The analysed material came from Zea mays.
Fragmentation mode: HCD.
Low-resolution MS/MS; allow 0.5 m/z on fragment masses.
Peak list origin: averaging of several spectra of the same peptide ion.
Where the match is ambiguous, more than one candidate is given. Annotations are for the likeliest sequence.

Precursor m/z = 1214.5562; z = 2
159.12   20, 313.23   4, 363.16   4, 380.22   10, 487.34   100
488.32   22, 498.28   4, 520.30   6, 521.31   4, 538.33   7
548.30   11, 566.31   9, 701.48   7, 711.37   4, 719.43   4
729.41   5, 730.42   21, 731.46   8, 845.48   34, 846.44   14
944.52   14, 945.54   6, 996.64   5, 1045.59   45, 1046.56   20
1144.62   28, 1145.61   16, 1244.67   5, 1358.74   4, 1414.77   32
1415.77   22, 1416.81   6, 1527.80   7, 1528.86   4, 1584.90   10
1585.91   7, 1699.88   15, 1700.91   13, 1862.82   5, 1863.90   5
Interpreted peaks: {"y4": 487.34, "y7": 846.44, "y8": 945.54, "y9": 1046.56, "y10": 1145.61, "y11": 1244.67, "y12": 1358.74, "y13": 1415.77, "y16": 1699.88, "y17": 1862.82, "b3": 380.22, "b4": 566.31, "b5": 729.41, "b3-NH3": 363.16, "b4-H2O": 548.30, "b5-H2O": 711.37, "b8-NH3": 996.64, "a4": 538.33, "a5": 701.48, "W immonium": 159.12, "y4+i": 488.32, "y13+i": 1416.81, "y16+i": 1700.91, "y17+i": 1863.90}
Proposed peptides:
#1 ESYWYNGIGNVVTVDQ(deam)DPNTR | low, 45%
#2 ESYWYN(deam)GIGNVVTVDQDPNTR | very low, 30%
#3 ESYWYNGIGN(deam)VVTVDQDPNTR | very low, 10%
#4 ESYWYNGIGNVVTVDQDPN(deam)TR | very low, 10%
Same sequence; the site is what is uncertain.